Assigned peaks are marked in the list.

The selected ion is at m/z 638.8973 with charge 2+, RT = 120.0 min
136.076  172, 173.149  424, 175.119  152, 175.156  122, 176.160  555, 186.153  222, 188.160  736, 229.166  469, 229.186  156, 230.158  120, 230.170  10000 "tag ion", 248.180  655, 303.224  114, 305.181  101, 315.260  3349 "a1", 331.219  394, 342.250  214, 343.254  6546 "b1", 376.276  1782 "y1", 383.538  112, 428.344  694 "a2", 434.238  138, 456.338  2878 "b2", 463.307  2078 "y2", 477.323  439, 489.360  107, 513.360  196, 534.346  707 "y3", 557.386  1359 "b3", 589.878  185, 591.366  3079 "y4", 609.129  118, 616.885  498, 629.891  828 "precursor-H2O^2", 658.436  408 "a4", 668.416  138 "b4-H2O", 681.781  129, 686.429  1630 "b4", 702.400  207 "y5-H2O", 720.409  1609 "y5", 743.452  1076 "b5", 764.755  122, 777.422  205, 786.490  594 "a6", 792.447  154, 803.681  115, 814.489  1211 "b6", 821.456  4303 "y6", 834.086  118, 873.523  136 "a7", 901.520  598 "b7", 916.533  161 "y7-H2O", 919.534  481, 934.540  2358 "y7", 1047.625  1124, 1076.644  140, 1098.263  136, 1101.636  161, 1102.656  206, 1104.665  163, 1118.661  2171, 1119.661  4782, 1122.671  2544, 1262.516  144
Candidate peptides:
1. [+229.1629]-LITEGASK[+229.1629] (firm, 99%)
Modifications: a TMT 6/10/11-plex tag on the N-terminus and a TMT 6/10/11-plex tag on K8; Elemental formula: C51[13C]8H103N11[15N]2O17; Calculated mass: 1275.7804 Da; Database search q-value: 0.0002; Taxon: Homo sapiens; Neutral mass: 1275.780 Da; Order not fixed by the main ion series: none

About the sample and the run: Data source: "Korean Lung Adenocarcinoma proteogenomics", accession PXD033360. The sample comes from Homo sapiens. Recorded for this sample: material: lung tissue; clinical group: never-smoker lung adenocarcinoma without EGFR or ALK alteration; extract: tryptic peptides, high-pH reversed-phase fraction, global proteome; fraction: 9. enzyme=trypsin. Fragmentation by HCD; spectra measured on Q Exactive.